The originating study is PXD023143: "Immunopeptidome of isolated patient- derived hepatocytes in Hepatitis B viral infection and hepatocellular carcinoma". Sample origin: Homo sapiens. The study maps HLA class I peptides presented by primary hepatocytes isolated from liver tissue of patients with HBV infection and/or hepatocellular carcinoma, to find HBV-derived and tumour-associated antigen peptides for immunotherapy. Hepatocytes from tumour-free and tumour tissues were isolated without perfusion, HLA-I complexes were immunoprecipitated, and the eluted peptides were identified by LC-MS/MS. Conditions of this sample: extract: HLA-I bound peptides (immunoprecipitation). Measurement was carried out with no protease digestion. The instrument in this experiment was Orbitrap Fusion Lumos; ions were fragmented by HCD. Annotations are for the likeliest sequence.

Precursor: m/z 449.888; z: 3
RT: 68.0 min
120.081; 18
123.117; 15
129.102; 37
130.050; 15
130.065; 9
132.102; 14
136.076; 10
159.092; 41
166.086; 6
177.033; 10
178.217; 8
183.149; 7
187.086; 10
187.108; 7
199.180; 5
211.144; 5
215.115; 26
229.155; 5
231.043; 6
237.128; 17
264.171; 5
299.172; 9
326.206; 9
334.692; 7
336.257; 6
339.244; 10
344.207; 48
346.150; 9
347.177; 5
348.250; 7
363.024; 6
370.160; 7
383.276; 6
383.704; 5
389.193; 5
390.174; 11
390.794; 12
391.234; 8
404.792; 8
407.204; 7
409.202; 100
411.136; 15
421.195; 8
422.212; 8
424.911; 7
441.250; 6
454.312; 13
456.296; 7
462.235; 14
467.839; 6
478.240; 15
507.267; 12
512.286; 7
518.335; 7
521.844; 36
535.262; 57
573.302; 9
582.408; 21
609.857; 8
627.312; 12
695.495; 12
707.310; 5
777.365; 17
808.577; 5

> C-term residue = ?
Phenylalanine, F.

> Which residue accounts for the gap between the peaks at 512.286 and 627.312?
They sit 115.026 apart, and that matches aspartate (D) (residue mass 115.027).

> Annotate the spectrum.
166.086 [y1], 441.250 [y3], 512.286 [y4], 627.312 [y5], 407.204 [b3], 478.240 [b4], 535.262 [b5], 389.193 [b3-18], 390.174 [b3-17], 507.267 [a5], 462.235 [int. DAKF], 120.081 [imm(F)], 136.076 [imm(Y)], 159.092 [imm(W)]

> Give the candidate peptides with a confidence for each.
1. RYSAGWDAKFF: 99%